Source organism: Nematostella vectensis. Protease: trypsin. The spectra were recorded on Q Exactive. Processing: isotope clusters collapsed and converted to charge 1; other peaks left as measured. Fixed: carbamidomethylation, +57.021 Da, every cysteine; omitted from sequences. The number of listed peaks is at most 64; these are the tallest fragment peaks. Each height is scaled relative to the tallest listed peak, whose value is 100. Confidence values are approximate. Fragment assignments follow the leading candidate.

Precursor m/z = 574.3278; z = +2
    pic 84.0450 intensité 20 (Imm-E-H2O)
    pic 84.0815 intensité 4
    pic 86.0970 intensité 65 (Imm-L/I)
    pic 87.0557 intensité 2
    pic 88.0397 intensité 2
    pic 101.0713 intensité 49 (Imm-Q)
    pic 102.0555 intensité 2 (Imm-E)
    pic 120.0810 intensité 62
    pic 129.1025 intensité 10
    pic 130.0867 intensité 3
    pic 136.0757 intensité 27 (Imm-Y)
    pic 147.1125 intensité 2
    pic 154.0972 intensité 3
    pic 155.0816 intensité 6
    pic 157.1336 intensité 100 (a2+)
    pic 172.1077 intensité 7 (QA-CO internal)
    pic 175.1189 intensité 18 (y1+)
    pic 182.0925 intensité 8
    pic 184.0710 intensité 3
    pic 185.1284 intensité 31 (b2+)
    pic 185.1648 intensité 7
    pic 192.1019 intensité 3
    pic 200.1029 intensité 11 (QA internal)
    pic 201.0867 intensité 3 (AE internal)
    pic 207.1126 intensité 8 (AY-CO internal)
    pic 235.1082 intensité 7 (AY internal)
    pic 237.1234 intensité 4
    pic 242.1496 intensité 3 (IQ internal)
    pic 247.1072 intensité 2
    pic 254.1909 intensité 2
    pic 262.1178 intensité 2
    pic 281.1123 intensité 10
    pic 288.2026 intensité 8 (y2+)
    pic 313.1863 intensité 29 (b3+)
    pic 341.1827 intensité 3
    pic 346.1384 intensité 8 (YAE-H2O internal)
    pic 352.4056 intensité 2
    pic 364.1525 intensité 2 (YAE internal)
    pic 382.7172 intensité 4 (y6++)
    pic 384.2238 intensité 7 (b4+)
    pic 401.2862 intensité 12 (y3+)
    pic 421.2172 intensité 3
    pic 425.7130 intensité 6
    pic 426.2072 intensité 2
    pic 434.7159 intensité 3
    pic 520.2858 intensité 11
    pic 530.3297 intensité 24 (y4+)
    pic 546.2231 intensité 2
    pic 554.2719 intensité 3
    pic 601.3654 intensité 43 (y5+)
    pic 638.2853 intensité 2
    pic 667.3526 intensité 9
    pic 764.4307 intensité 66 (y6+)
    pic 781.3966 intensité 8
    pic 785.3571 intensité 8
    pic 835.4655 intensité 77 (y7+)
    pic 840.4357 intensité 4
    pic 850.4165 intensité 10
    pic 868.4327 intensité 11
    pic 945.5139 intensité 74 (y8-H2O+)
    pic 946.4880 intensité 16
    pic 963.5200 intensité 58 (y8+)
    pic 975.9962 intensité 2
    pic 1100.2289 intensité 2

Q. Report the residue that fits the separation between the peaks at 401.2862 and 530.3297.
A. They sit 129.0435 apart, and that matches glutamate (E) (residue mass 129.0426).

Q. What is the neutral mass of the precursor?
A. With 1.00728 as the proton mass, (m/z − 1.00728) × 2 = 1146.641 Da.

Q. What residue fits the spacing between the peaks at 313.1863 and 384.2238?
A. The match is alanine (A): gap 71.0375, residue mass 71.0371.

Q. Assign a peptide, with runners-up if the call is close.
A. AIQAYAEILR
Conf.: 99%
Close rivals: none close

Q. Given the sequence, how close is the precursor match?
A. m/z calculated: 574.3271. Resulting error: +1.2 ppm.